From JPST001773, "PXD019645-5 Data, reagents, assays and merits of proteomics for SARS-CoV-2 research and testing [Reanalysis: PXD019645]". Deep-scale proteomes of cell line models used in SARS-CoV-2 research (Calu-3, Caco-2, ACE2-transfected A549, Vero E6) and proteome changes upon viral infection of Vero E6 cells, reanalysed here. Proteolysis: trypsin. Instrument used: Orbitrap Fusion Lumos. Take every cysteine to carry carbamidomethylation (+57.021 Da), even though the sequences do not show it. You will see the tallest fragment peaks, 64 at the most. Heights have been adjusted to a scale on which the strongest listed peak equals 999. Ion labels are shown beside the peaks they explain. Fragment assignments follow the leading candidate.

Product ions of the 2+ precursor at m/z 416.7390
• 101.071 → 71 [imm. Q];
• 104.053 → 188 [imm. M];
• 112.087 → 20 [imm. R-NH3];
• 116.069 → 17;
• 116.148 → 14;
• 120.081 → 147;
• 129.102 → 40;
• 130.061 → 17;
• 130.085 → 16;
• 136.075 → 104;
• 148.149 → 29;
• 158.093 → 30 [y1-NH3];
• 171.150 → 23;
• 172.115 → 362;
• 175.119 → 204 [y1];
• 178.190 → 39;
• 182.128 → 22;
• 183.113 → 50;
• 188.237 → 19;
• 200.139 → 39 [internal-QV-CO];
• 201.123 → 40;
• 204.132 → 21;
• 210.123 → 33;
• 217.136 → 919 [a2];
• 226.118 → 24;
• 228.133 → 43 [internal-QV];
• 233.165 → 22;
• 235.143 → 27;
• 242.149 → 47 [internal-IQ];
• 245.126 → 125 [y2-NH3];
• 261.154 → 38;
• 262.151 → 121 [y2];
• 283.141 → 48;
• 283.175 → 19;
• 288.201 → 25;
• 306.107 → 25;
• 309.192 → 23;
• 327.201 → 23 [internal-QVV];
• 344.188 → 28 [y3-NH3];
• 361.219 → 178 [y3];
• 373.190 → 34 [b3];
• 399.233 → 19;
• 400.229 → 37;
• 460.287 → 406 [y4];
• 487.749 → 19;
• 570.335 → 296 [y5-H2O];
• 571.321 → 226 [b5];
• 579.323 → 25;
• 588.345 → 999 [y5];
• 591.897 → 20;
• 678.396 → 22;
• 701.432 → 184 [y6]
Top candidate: MIQVVSR
Conf.: 99%
Modified residues: none
Chemical formula: C35H65N11O10S
Theoretical neutral mass: 831.4637 Da
Precursor mass error: -0.3 ppm
Explained intensity: 75%
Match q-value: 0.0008
Measured neutral mass: 831.463 Da